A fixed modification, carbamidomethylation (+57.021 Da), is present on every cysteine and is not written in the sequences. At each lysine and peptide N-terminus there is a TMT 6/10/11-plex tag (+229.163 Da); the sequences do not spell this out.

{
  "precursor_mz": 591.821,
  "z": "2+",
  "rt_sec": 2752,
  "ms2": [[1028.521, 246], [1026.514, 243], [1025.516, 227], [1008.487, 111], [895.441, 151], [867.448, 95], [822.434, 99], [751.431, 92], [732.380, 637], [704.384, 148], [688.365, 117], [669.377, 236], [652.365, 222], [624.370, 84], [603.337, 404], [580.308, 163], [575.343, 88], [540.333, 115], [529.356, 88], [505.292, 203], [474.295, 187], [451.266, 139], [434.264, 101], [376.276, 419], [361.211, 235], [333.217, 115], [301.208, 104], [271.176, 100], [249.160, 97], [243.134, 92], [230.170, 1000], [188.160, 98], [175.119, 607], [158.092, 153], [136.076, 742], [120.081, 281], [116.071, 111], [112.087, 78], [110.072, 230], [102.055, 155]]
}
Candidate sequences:
  MLEEYIR - secure
Chemical formula: C50[13C]4H88N11[15N]O15S
Calculated monoisotopic mass: 1181.6317 Da
Source protein: Dipeptidyl peptidase 3 (dpp3, Q6DI20)
Location: 277-283
Taxon: Danio rerio
Fragment assignments: 175.119: y1+ +R; 451.266: y3+ +YI; 580.308: y4+ +E; 822.434: y6+ +LE; 361.211: b1+ +M; 474.295: b2+ +L; 603.337: b3+ +E; 732.380: b4+ +E; 895.441: b5+ +Y; 158.092: y1-NH3+; 271.176: y2-NH3+; 333.217: a1+; 575.343: a3+; 704.384: a4+; 867.448: a5+; 243.134: int(LE); 102.055: imm E; 112.087: imm R-NH3; 136.076: imm Y; 230.170: whole tag

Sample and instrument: The origin of the sample is Danio rerio. Sample details: material: testis; time: 21 days exposure. Protein cleavage by trypsin. Run on Q Exactive.